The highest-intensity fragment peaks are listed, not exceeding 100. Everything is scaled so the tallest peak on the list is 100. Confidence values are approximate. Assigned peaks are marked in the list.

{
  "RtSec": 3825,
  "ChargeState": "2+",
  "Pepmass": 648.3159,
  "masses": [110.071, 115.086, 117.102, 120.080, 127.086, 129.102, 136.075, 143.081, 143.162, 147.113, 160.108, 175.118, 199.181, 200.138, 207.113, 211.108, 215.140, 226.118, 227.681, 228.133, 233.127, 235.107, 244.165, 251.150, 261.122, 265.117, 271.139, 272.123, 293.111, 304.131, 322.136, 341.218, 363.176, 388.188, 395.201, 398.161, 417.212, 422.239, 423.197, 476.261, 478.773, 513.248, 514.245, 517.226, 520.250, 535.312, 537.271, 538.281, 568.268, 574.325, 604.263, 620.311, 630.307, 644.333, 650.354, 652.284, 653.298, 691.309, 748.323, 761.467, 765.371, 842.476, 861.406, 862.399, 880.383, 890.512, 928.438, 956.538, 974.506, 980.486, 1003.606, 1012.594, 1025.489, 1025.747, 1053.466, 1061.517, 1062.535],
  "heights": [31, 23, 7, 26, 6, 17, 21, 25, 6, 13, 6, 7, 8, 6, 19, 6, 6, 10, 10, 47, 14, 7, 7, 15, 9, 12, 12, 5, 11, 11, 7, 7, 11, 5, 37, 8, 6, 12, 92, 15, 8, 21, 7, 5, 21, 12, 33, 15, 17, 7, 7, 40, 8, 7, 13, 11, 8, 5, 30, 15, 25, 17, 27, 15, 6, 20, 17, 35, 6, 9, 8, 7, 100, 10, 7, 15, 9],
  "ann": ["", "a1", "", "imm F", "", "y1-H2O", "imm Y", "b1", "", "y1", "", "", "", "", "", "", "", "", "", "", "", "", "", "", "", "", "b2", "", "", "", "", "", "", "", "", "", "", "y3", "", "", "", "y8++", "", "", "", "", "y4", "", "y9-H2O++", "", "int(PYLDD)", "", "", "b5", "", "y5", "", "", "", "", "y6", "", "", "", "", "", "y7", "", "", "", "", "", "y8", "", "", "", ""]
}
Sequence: (+43.01)-VQPYLDDFQK
Probability correct: 0.85
PTMs: carbamylation on the N-terminus
Backbone bonds with an ion: 8 of 9
Protein: Apolipoprotein A-I (APOA1, P02647)
Organism: Homo sapiens
Observed mass: 1294.617 Da
Residues whose order the peaks leave open: F8-Q9

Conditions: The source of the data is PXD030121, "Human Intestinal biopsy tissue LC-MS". The biological material was derived from Homo sapiens. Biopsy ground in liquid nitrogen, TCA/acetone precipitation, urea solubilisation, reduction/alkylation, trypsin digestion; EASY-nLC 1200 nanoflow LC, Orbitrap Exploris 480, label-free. Sample conditions: material: colon biopsy tissue; clinical group: severe ulcerative colitis; treatment: none (no infliximab history). For digestion, trypsin was used. MS/MS on Orbitrap Exploris 480, fragmentation by HCD.